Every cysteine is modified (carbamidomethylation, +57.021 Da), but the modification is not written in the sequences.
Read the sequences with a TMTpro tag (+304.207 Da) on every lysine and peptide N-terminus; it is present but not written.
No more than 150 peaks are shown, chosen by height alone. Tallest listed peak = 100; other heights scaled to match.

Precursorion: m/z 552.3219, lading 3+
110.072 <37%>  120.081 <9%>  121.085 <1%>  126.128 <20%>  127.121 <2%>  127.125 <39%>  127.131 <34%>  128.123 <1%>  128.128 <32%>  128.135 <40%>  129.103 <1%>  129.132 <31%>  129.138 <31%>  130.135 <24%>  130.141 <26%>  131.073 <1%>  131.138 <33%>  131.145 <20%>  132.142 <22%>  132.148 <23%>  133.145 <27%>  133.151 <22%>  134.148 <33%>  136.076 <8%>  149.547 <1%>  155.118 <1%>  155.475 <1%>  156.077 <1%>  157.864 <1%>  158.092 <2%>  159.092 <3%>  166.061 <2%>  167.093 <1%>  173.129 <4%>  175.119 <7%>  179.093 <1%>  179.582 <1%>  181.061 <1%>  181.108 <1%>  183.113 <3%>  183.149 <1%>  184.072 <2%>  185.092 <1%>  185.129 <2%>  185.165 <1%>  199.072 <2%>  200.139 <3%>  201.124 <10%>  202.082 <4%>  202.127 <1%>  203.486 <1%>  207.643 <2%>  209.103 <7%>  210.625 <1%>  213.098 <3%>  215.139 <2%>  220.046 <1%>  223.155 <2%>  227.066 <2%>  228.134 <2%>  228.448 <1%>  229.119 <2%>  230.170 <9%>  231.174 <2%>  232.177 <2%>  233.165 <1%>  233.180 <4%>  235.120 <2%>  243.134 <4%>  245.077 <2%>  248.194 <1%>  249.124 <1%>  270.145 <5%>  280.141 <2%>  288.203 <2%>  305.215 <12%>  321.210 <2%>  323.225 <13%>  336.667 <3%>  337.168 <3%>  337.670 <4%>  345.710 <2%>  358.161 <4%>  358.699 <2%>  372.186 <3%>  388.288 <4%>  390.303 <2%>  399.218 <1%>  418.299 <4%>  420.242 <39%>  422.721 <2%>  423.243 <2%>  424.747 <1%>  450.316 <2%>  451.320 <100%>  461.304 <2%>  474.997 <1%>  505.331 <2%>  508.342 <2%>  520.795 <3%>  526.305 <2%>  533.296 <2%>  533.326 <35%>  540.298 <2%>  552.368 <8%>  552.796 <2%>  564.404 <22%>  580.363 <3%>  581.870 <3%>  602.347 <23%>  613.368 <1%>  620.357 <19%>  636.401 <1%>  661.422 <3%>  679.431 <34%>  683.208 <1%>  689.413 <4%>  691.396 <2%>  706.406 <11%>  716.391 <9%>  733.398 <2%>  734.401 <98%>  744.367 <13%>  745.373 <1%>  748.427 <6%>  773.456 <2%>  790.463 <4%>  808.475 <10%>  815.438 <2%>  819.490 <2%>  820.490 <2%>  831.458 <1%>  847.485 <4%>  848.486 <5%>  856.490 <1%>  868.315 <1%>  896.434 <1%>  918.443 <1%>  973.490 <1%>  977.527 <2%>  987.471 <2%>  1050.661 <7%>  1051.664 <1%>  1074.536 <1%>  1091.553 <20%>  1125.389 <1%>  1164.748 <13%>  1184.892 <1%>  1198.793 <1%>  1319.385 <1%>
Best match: DISNLEDIK [99%]
Modifications: only the fixed ones | Elemental formula: C60[13C]14H125N13[15N]4O24 | Monoisotopic mass: 1653.9434 Da | Backbone bonds with an ion: 8 of 8 | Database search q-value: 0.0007 | Neutral mass: 1653.944 Da | Order taken from the database: none
Annotated peaks:
tag reporter 126.128
tag reporter 127.121
tag reporter 127.125
tag reporter 127.131
tag reporter 128.123
tag reporter 128.128
tag reporter 128.135
tag reporter 129.132
tag reporter 129.138
tag reporter 130.135
tag reporter 130.141
tag reporter 131.138
tag reporter 131.145
tag reporter 132.142
tag reporter 132.148
tag reporter 133.145
tag reporter 133.151
tag reporter 134.148
IS-CO internal 173.129
IS-H2O internal 183.113
SN-H2O internal 184.072
NL-CO internal 200.139
IS internal 201.124
SN internal 202.082
IS internal 13C 202.127
LE-CO internal 215.139
ED-H2O internal 227.066
NL internal 228.134
DI internal 229.119
LE internal 243.134
ED internal 245.077
tag ion 305.215
LED internal 358.161
b1 420.242
y1 451.320
a2 505.331
b2 533.326
y2 564.404
b3-H2O 602.347
b3 620.357
y3-H2O 661.422
y3 679.431
a4 706.406
b4-H2O 716.391
b4 734.401
y4-H2O 790.463
y4 808.475
a5 819.490
b5 847.485
b7-NH3 1074.536
b7 1091.553

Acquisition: The material is from Python bivittatus. Experimental condition: material: heart ventricle tissue; mixed: pooled feeding timepoints (TMT multiplex). Protease: trypsin. Instrument of acquisition: Q Exactive HF-X. Multiply charged fragments may be listed at their singly charged m/z, since the data were charge-deconvoluted.